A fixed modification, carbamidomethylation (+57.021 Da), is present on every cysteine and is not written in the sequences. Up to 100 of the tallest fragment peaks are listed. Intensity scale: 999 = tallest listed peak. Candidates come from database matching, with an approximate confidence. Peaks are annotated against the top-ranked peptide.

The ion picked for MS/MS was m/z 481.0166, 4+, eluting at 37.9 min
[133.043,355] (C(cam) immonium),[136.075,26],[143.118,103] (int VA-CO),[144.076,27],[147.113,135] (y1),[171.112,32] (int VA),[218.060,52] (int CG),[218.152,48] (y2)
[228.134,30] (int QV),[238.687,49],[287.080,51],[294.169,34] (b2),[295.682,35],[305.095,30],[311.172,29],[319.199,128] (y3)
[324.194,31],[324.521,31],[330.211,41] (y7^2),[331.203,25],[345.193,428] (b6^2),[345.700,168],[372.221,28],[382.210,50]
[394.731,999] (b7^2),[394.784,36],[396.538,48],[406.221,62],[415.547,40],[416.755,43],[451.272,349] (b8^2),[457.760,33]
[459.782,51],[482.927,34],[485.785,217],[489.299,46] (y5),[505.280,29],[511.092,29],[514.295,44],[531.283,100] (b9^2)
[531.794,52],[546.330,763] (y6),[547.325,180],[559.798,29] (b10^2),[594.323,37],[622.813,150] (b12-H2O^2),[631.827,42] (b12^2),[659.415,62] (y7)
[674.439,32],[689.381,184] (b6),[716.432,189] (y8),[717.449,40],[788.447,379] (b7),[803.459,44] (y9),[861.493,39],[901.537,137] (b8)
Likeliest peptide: HRPQVAVICGSGLGGLTAK
Conf.: very strong, 99%
PTMs: only the fixed ones; Formula: C82H141N27O24S; Bonds covered: 13 of 18; Species: Rattus norvegicus

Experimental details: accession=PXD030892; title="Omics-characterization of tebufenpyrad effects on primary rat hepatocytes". The sample under study is from Rattus norvegicus. The study examines how the pesticide and mitochondrial complex I inhibitor tebufenpyrad affects liver cells using proteomics. Primary rat hepatocytes were exposed for 24 hours to tebufenpyrad or a DMSO solvent control in triplicate, and both cell lysates and culture media (secretome) were analysed. Sample details: treatment: vehicle (DMSO); dose: 0 µM (1% DMSO); time: 24 h. The protease here was trypsin. Mass spectrometer used: Q Exactive.